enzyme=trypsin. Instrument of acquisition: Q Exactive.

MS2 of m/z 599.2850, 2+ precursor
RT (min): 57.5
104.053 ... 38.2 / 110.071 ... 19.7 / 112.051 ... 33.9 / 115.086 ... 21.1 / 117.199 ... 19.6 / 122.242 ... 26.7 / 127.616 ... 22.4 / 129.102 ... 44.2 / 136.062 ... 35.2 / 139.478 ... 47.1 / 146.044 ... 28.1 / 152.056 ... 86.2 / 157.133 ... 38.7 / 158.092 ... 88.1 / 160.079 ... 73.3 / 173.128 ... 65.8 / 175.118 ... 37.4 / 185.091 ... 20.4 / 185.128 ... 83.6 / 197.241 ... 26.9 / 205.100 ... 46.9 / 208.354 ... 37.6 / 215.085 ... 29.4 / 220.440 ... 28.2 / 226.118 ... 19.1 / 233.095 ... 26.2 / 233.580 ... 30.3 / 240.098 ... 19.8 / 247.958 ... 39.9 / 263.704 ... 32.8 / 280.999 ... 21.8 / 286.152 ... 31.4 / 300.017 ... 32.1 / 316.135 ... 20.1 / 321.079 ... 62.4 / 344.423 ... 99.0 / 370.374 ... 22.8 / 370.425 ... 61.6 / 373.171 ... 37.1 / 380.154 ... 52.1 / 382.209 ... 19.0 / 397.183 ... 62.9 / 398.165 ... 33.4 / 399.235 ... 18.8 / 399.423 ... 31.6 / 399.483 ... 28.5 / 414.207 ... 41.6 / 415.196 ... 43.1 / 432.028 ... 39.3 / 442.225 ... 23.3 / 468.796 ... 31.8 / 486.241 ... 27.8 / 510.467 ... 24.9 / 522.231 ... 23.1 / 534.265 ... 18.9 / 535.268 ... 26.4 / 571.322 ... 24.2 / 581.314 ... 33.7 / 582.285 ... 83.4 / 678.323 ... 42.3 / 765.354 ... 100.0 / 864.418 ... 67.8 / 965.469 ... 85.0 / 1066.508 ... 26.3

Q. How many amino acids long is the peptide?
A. Length: 11 residues.

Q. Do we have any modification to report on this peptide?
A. Negative.

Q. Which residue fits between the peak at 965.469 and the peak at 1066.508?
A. Gap of 101.039 observed, consistent with residue mass 101.048 for threonine (T).

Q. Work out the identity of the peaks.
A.
104.053,imm M
158.092,y1-17
175.118,y1
205.100,a2
215.085,b2-18
233.095,b2
316.135,b3-18
373.171,internal SGVE
415.196,b4-18
522.231,y4
678.323,y6
765.354,y7
864.418,y8
965.469,y9
1066.508,y10

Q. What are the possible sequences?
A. {"MTTVSGVEMSR": 0.99}

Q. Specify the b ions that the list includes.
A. b2.